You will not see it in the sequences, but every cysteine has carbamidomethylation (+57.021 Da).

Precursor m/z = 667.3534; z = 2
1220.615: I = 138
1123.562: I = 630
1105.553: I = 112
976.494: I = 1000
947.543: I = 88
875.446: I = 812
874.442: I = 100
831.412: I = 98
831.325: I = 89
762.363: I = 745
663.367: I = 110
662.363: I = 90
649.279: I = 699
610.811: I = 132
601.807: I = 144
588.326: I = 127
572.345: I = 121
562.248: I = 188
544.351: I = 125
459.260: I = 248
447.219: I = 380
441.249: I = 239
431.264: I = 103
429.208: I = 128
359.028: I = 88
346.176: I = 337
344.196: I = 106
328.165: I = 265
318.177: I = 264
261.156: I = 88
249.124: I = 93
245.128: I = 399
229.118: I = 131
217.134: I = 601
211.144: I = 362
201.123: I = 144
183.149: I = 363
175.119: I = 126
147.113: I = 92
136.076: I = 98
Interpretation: LPFTLLSDEGNK
ID confidence: very high, 99%
Other candidates: nothing close
Precursor mass error: -0.2 ppm | Matched intensity: 88% | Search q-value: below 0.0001 | Source protein: Peroxiredoxin Q, chloroplastic (KK1_004085, A0A151SSQ1) | Species: Cajanus cajan | Neutral mass: 1332.692 Da | Residues whose order the peaks leave open: none
Fragment matches: y1 at 147.113, a2 at 183.149, LS internal at 201.123, b2 at 211.144, PF-CO internal at 217.134, PF internal at 245.128, FT internal at 249.124, y2 at 261.156, y3 at 318.177, PFT-H2O internal at 328.165, PFT internal at 346.176, y4-H2O at 429.208, a4 at 431.264, b4-H2O at 441.249, y4 at 447.219, b4 at 459.260, a5 at 544.351, y5 at 562.248, b5 at 572.345, y11-H2O^2 at 601.807, y11^2 at 610.811, y6 at 649.279, y7 at 762.363, y8 at 875.446, y9 at 976.494, y10-H2O at 1105.553, y10 at 1123.562, y11 at 1220.615

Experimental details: Species sampled: Cajanus cajan. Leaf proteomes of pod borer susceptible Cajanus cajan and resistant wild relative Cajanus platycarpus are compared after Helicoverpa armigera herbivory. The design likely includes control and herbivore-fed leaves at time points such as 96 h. Sample details: material: leaf. For digestion, trypsin was used. The instrument in this experiment was Q Exactive HF.